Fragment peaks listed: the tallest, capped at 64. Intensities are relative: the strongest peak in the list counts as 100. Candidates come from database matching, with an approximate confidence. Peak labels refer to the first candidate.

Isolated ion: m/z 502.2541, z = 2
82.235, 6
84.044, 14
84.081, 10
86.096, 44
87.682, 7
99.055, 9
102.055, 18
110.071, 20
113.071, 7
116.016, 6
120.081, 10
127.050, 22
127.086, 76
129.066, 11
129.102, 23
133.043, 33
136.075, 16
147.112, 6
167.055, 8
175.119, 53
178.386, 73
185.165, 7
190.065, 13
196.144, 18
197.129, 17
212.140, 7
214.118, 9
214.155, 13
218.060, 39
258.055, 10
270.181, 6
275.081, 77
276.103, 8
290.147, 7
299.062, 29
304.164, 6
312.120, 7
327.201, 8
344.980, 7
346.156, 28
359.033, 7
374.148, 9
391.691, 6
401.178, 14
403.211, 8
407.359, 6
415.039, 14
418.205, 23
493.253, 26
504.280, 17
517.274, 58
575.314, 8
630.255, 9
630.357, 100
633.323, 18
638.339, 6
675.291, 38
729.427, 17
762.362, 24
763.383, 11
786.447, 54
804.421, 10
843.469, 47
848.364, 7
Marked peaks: 175.119: y1+, 304.164: y2+, 418.205: y3+, 517.274: y4+, 630.357: y5+, 729.427: y6+, 786.447: y7+, 843.469: y8+, 218.060: b2+, 275.081: b3+, 374.148: b4+, 401.178: y3-NH3+, 133.043: a1+, 190.065: a2+, 346.156: a4+, 493.253: precursor-H2O++, 214.118: int. VN, 270.181: int. GVL, 327.201: int. LVN, 84.044: imm E-H2O, 86.096: imm L/I, 102.055: imm E
Suggested sequence: C[Carbamidomethyl]GGVLVNER (confident)
Error: +2.0 ppm
Intensity explained: 52%
Cleavages seen: 8 of 8
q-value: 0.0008
Taxon: Homo sapiens
Precursor neutral mass: 1002.494 Da
Order not shown by the fragments: none

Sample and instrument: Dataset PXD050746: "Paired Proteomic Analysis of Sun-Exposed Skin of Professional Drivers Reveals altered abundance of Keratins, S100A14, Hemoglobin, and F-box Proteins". The analysed material came from Homo sapiens. Sample details: material: facial skin (microdermabrasion sample). Digested with trypsin. The instrument was Orbitrap Fusion Lumos, and the fragmentation method was HCD.